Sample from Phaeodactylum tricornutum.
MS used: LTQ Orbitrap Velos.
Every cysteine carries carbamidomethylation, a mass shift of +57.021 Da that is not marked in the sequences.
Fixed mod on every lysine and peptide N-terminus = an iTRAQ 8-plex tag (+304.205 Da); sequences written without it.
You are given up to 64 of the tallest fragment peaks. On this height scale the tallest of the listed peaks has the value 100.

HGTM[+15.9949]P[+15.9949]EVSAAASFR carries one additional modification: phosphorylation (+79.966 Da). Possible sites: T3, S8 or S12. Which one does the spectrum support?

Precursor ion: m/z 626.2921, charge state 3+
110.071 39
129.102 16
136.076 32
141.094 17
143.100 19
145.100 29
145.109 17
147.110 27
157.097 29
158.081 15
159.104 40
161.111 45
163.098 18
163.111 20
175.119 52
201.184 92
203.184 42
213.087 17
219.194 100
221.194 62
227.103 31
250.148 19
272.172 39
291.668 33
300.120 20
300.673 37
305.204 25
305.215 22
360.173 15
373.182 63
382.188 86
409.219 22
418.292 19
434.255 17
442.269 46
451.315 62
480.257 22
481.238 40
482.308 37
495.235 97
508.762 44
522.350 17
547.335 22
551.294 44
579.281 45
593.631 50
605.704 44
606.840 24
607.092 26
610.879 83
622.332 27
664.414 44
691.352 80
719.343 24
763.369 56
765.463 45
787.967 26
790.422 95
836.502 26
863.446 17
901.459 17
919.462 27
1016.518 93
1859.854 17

The modification is assigned to S8: HGTM[+15.9949]P[+15.9949]EVS[+79.9663]AAASFR. The assignment to S8 agrees with y3 at 409.219, y5 at 551.294 and y6 at 622.332, while the assignment to S12 does not. The signal assigned to b3++ at 300.673 and b6++ at 495.235 is compatible with S8 and not with T3.

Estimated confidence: 0.85
Other contenders: H[+15.9949]GTM[+15.9949]PEVS[+79.9663]AAASFR (prob. 0.10)
Peak assignments for the first candidate: 110.071 Imm-H | 175.119 y1 | 250.148 b2++ | 291.668 b3-H2O++ | 300.673 b3++ | 305.215 cleaved tag | 409.219 y3 | 442.269 b1 | 480.257 y4 | 495.235 b6++ | 551.294 y5 | 579.281 b8-H3PO4++ | 593.631 p-H3PO4+++ | 622.332 y6 | 691.352 y7-H3PO4 | 790.422 y8-H3PO4 | 919.462 y9-H3PO4